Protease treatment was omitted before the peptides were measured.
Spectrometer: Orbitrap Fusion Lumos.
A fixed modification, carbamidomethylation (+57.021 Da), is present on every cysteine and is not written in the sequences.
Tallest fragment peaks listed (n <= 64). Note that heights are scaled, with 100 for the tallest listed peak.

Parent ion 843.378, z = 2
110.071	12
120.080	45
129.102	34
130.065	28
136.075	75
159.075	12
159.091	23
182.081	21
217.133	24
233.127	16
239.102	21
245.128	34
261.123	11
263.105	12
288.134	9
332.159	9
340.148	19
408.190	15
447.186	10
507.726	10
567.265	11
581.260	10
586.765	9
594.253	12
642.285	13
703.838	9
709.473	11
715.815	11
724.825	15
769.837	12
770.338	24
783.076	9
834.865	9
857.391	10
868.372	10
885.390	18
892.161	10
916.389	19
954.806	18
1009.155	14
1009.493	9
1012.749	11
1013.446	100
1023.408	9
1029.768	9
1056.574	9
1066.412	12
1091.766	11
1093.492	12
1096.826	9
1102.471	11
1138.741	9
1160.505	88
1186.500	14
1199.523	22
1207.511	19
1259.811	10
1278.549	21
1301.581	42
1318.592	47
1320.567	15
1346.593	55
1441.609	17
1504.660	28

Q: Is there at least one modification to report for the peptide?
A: No modification to report.

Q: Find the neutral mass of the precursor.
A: (m/z − 1.00728) × 2 = 1684.741 Da.

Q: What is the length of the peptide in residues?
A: The peptide has 14 residues.

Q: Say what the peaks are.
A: 182.081 y1; 239.102 y2; 340.148 y3; 1207.511 y10; 1278.549 y11; 1441.609 y12; 769.837 y13(2+); 245.128 b2; 408.190 b3; 594.253 b5; 885.390 b8; 1013.446 b9; 1160.505 b10; 1346.593 b11; 1504.660 b13; 715.815 b12-17(2+); 217.133 a2; 857.391 a8; 1318.592 a11; 834.865 p-17(2+); 159.075 internal TG; 233.127 internal PY-28; 261.123 internal PY; 288.134 internal WT; 332.159 internal PYA; 447.186 internal PYAD; 110.071 immonium H; 120.080 immonium F; 136.075 immonium Y; 159.091 immonium W

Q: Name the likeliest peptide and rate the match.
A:
* FPYADGPHQFWTGY, highly likely, 90%

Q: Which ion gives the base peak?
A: m/z 1013.446 corresponds to b9, i.e. the first 9 residues (FPYADGPHQ), charge 1+.

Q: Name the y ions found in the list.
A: y1, y2, y3, y10, y11, y12 and y13.

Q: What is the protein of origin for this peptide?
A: Lysosomal alpha-mannosidase (MAN2B1, O00754, Homo sapiens), residues 378 to 391.

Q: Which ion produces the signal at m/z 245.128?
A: The signal at m/z 245.128 corresponds to b2, namely the first 2 residues (FP), charge 1+.